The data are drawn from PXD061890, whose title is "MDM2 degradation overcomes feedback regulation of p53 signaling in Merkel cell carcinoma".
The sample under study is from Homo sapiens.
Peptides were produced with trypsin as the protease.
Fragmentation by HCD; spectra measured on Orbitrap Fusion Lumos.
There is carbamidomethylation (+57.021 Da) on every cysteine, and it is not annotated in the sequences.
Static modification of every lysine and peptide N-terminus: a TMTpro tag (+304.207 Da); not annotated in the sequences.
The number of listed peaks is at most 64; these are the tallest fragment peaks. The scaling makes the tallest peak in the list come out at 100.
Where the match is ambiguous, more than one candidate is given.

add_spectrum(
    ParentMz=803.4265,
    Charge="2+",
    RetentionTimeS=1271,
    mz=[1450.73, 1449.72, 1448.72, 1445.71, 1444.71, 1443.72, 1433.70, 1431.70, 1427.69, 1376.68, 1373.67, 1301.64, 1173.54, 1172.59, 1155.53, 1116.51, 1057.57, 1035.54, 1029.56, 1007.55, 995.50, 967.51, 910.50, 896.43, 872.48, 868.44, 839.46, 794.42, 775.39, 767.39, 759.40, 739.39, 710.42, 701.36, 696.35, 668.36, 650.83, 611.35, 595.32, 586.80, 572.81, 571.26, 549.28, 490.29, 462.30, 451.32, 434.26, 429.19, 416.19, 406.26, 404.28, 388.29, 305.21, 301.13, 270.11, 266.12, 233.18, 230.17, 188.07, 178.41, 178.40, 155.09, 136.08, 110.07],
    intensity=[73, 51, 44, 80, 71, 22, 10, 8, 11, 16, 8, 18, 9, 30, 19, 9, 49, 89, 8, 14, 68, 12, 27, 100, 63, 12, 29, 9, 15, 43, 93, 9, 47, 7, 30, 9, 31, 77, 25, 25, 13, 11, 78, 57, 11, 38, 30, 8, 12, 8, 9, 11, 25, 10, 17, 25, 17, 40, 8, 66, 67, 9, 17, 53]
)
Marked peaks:
305.21,whole tag
406.26,a1
434.26,b1
451.32,y1
549.28,b2
586.80,y7(2+)
611.35,y2
668.36,a3
696.35,b3
710.42,y3
739.39,a4
767.39,b4
794.42,precursor-H2O(2+)
839.46,y4
868.44,a5
896.43,b5
910.50,y5
967.51,a6
995.50,b6
1057.57,y6
1155.53,b7
1172.59,y7
Possible peptides:
1. EDFAEVCK - 0.99
Explained intensity: 39%; Backbone bonds with an ion: 7 of 7; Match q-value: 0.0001; Protein: Multiple myeloma tumor-associated protein 2 (MMTAG2, Q9BU76); Position in protein: 97-104; Taxon: Homo sapiens; Measured neutral mass: 1604.838 Da; Stretches of unproven order: none